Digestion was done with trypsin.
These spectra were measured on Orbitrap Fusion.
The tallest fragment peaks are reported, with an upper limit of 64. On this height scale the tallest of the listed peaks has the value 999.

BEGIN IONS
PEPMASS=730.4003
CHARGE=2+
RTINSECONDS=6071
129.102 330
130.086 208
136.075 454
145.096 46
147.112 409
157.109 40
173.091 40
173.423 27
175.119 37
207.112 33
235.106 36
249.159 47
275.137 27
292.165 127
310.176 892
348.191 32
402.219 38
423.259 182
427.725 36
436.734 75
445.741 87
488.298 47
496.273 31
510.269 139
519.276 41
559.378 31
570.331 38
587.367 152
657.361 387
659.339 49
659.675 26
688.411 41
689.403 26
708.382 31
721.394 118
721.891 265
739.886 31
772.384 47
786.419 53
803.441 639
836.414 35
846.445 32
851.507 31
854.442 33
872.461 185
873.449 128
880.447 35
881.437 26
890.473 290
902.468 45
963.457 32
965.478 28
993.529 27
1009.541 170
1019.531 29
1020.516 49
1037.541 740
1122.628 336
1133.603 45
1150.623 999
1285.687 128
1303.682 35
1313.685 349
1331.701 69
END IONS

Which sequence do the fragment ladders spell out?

The precursor's neutral mass is 1458.786 Da, given m/z 730.4003 and charge 2+.

y series, reading in from the C-terminus, initial value water plus a proton (19.018):
y1 147.112: +128.094 = K
y2 310.176: +163.064 = Y
y3 423.259: +113.083 = L/I
y4 570.331: +147.072 = F
y5 657.361: +87.030 = S
y6 772.384: +115.023 = D
y? 1303.682: +531.298 = an unassigned stretch
Spacing between the final y ion and MH+: 156.11 = R

The b ions, taken from the N-terminus, build up from a proton (1.007):
b? 488.298: +487.291 = an unassigned stretch
b? 587.367: +99.069 = V
b? 688.411: +101.044 = T
b? 803.441: +115.030 = D
b? 890.473: +87.032 = S
b? 1037.541: +147.068 = F
b? 1150.623: +113.082 = L/I
b? 1313.685: +163.062 = Y
Beyond the last b ion, up to the whole peptide (MH+, less water): 128.10 = K

The complement of y 1303.682 lies 331.18 from b 488.298: an unassigned stretch

Together the steps give R[331.18 Da]VTDSFLYK, with each open stretch written as its mass. Any L could be I.

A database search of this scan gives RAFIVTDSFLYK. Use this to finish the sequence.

AFI weighs 331.190, for the gap of 331.18.
Whole peptide: calculated 1458.787 Da, measured 1458.786.

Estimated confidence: 99%
Annotated peaks: 129.102 = y1-H2O, 130.086 = y1-NH3, 136.075 = immonium Y, 147.112 = y1, 207.112 = int SF-CO, 235.106 = int SF, 292.165 = y2-H2O, 310.176 = y2, 348.191 = int SFL, 402.219 = b7++, 423.259 = y3, 436.734 = b8-H2O++, 445.741 = b8++, 488.298 = b4, 510.269 = b9-H2O++, 519.276 = b9++, 570.331 = y4, 587.367 = b5, 657.361 = y5, 688.411 = b6, 721.394 = prec-H2O++, 721.891 = prec-NH3++, 772.384 = y6, 786.419 = b7-NH3, 803.441 = b7, 872.461 = b8-H2O, 890.473 = b8, 1009.541 = a9, 1019.531 = b9-H2O, 1020.516 = b9-NH3, 1037.541 = b9, 1122.628 = a10, 1133.603 = b10-NH3, 1150.623 = b10, 1285.687 = y11-H2O, 1303.682 = y11, 1313.685 = b11